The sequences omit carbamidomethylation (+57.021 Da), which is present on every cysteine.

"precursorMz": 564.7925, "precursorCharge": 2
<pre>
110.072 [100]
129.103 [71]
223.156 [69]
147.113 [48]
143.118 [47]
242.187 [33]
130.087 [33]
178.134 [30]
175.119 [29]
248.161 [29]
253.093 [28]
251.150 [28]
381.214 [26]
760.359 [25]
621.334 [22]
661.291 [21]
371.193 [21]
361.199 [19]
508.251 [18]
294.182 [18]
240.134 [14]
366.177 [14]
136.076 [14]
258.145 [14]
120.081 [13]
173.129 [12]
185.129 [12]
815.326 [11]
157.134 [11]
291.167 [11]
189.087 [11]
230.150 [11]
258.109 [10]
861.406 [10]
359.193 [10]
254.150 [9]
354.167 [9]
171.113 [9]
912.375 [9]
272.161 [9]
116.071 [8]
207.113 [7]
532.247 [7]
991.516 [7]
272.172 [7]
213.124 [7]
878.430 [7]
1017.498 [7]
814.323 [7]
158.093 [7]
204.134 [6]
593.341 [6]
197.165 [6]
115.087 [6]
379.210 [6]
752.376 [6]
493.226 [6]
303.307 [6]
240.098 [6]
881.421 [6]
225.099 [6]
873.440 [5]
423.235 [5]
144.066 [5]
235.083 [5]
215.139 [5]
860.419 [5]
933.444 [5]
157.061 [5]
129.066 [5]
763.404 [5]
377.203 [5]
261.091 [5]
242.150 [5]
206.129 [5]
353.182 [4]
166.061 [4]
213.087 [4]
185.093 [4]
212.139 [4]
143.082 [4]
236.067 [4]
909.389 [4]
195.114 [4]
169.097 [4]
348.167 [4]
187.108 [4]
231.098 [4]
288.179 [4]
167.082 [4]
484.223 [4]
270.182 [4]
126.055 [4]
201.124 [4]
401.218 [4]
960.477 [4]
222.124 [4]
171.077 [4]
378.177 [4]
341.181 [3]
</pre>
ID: HIQELMETK
ID confidence: 99%
PTMs: none | Precursor mass error: +5.3 ppm | Share of listed intensity explained: 43% | Cleavages seen: 8 of 8 | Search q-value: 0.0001 | Protein match: Centrosomal protein of 135 kDa (Cep135, Q6P5D4) | Residues: 290-298 | Organism: Mus musculus | Neutral mass: 1127.570 Da | Order not shown by the fragments: none
Assignments: 110.072 is Imm-H, 129.103 is y1-H2O, 130.087 is y1-NH3, 147.113 is y1, 223.156 is a2, 230.150 is y2-H2O, 248.161 is y2, 251.150 is b2, 353.182 is IQE-H2O internal, 359.193 is y3-H2O, 361.199 is b3-H2O, 371.193 is IQE internal, 377.203 is y3, 379.210 is b3, 508.251 is b4, 593.341 is a5, 621.334 is b5, 752.376 is b6, 860.419 is y7-H2O, 861.406 is y7-NH3, 878.430 is y7, 881.421 is b7, 991.516 is y8

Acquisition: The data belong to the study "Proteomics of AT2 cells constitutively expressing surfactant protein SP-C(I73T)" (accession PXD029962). The sample was prepared from Mus musculus. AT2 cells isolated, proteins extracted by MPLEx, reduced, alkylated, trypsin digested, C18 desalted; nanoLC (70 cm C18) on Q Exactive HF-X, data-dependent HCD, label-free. Experimental condition: strain: C57BL/6J; material: isolated lung alveolar type 2 cells; genotype: wild type (WT/CreERT). The digestion used trypsin. Precursor fragmentation: HCD.